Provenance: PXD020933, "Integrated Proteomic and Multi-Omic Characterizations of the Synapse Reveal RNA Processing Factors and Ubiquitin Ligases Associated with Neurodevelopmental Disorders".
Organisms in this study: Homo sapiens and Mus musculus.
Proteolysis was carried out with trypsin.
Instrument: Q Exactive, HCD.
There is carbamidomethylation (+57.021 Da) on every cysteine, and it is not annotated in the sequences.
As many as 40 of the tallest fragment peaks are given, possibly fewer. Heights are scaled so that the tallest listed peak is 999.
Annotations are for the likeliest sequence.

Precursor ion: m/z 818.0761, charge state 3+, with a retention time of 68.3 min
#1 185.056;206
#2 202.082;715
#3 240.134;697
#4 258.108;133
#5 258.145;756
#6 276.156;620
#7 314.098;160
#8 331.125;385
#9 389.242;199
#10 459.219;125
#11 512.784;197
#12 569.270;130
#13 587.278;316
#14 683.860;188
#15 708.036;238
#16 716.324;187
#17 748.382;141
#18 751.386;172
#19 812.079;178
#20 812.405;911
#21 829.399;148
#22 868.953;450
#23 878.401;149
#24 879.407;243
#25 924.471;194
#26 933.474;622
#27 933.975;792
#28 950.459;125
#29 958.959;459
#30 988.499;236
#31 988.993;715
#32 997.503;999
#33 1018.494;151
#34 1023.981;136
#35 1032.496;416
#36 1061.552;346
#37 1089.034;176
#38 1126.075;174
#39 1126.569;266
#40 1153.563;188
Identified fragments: 276.156 y2+; 389.242 y3+; 512.784 y8++; 683.860 y11++; 748.382 y12++; 812.405 y13++; 868.953 y14++; 933.474 y15++; 997.503 y16++; 1061.552 y17++; 708.036 y17+++; 1126.075 y18++; 202.082 b2+; 331.125 b3+; 459.219 b4+; 587.278 b5+; 716.324 b6+; 829.399 b7+; 958.959 b16++; 1032.496 b17++; 1089.034 b18++; 1153.563 b19++; 258.145 y2-H2O+; 924.471 y15-H2O++; 988.499 y16-H2O++; 988.993 y16-NH3++; 185.056 b2-NH3+; 314.098 b3-NH3+; 569.270 b5-H2O+; 1023.981 b17-NH3++; 812.079 prec-H2O+++; 258.108 int QE; 933.975 y15++ isotope; 1126.569 y18++ isotope
Plausible peptides:
1) SNEKQELQELNDRFANFIEK, probability 0.99
Modifications: none | Share of listed intensity explained: 89% | Bonds covered: 13 of 19 | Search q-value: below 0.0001 | Measured neutral mass: 2451.206 Da | Order taken from the database: S1-N2, L10-D12, R13-N16